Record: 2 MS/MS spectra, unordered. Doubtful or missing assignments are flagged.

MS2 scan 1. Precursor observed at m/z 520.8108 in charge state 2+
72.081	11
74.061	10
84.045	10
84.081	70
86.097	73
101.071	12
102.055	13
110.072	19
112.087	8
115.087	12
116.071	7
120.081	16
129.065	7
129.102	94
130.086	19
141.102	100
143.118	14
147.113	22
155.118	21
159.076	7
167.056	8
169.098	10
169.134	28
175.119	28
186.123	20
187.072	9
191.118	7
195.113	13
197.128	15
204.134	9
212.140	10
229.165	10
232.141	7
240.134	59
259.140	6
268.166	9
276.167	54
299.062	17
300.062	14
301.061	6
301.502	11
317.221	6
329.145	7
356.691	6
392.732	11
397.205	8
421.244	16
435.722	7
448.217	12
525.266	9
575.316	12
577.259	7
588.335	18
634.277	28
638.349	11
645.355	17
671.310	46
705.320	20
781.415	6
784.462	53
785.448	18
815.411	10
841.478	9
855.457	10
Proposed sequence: K[+57.0215]APVAEQLK
Confidence: 0.60
Alternative assignments: [+57.0215]-KAPVAEQLK - 0.30
Localization is not certain.
What each peak is, taking the likeliest candidate:
129.102 → y1-H2O
86.097 → imm L/I
84.081 → imm K-NH3
240.134 → b2-NH3
784.462 → y7
147.113 → y1
130.086 → y1-NH3
588.335 → y5
102.055 → imm E
101.071 → imm Q
392.732 → y7++
638.349 → internal-PVAEQL
72.081 → imm V
229.165 → a2
84.045 → imm E-H2O
525.266 → internal-PVAEQ
268.166 → internal-APV
397.205 → internal-PVAE
329.145 → internal-AEQ
781.415 → b7

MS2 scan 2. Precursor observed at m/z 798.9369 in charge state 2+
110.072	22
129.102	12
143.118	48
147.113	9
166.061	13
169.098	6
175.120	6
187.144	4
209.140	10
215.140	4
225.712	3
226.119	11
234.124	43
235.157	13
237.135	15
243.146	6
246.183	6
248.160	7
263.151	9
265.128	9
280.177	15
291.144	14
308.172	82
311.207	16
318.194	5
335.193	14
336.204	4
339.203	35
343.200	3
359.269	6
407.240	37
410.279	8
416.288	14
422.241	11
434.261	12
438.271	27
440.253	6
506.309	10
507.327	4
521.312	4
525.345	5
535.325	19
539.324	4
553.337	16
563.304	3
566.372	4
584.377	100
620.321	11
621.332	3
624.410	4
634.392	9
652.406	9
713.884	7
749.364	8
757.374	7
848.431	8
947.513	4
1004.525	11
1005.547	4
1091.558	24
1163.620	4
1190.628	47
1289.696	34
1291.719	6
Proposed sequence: [+57.0215]-IHVVSGVVEGEVSTK
Confidence: 0.80
Alternative assignments: IH[+57.0215]VVSGVVEGEVSTK - 0.05
Localization is not certain.
What each peak is, taking the likeliest candidate:
308.172 → b2
143.118 → a1
1190.628 → y12
407.240 → b3
1289.696 → y13
1091.558 → y11
110.072 → imm H
237.135 → internal-HV
280.177 → a2
335.193 → y3
129.102 → y1-H2O
434.261 → y4
620.321 → y6
1004.525 → y10
506.309 → b4
209.140 → internal-HV-CO
147.113 → y1
749.364 → y7
848.431 → y8
713.884 → y14++
248.160 → y2
336.204 → internal-HVV
947.513 → y9
563.304 → y5
343.200 → internal-VVSG

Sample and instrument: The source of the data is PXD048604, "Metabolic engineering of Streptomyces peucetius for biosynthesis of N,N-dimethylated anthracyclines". The sample derives from Streptomyces peucetius subsp. caesius. Digest: trypsin. The spectra come from Q Exactive HF, and fragmentation was by HCD.